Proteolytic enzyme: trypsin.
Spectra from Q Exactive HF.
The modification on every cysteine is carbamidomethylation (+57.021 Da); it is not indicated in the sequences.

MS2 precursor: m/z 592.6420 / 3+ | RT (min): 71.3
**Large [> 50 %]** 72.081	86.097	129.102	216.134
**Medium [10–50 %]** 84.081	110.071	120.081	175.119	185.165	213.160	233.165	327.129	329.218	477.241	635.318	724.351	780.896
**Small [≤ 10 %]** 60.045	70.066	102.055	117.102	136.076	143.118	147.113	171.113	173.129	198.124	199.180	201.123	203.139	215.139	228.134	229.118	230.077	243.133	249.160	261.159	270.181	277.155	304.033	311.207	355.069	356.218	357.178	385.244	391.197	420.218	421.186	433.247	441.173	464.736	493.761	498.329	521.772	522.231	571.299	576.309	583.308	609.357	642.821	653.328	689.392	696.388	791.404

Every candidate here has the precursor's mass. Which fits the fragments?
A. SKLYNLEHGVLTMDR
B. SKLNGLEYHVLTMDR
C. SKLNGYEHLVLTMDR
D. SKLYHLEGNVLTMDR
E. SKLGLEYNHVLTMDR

It's A: SKLYNLEHGVLTMDR.

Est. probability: 0.99
Matched peaks: 60.045 a1 | 72.081 immonium V | 84.081 immonium K-NH3 | 86.097 immonium L/I | 102.055 immonium E | 110.071 immonium H | 136.076 immonium Y | 175.119 y1 | 185.165 internal-VL-CO | 198.124 b2-H2O | 213.160 internal-VL | 215.139 internal-LT | 216.134 b2 | 228.134 internal-NL | 243.133 internal-LE | 249.160 internal-LY-CO | 270.181 internal-GVL | 277.155 internal-LY | 311.207 b3-H2O | 329.218 b3 | 357.178 internal-NLE | 391.197 internal-LYN | 421.186 y3 | 464.736 y8^2+ | 521.772 b9^2+ | 522.231 y4 | 571.299 b10^2+ | 635.318 y5 | 642.821 y11^2+ | 724.351 y12^2+ | 780.896 y13^2+ | 791.404 y7